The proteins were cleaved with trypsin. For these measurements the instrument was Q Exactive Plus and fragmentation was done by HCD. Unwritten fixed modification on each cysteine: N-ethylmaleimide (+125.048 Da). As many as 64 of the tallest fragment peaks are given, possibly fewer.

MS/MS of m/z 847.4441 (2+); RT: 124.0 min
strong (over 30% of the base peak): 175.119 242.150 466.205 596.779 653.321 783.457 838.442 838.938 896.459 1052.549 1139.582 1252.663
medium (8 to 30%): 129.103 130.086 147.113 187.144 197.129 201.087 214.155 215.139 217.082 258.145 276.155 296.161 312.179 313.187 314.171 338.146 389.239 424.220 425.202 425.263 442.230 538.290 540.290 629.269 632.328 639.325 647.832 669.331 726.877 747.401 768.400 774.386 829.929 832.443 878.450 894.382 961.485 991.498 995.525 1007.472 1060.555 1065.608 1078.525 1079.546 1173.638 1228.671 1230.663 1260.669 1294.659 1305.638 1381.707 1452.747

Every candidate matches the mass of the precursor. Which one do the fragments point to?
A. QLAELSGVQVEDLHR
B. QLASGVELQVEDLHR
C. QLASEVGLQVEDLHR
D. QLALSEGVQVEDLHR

Selected: A, QLAELSGVQVEDLHR. Matched b and y ions by option: 17 for A, 14 for B, 14 for C and 14 for D.

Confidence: very strong
Peak assignments: [(175.119, "y1"), (312.179, "y2"), (425.263, "y3"), (540.290, "y4"), (669.331, "y5"), (768.400, "y6"), (896.459, "y7"), (995.525, "y8"), (1052.549, "y9"), (1139.582, "y10"), (1252.663, "y11"), (1381.707, "y12"), (1452.747, "y13"), (726.877, "y13++"), (242.150, "b2"), (313.187, "b3"), (442.230, "b4"), (878.450, "y7-H2O"), (296.161, "b3-NH3"), (424.220, "b4-H2O"), (425.202, "b4-NH3"), (538.290, "b5-NH3"), (214.155, "a2"), (838.442, "parent-H2O++"), (838.938, "parent-NH3++"), (201.087, "internal AE"), (258.145, "internal LSG"), (314.171, "internal LAE")]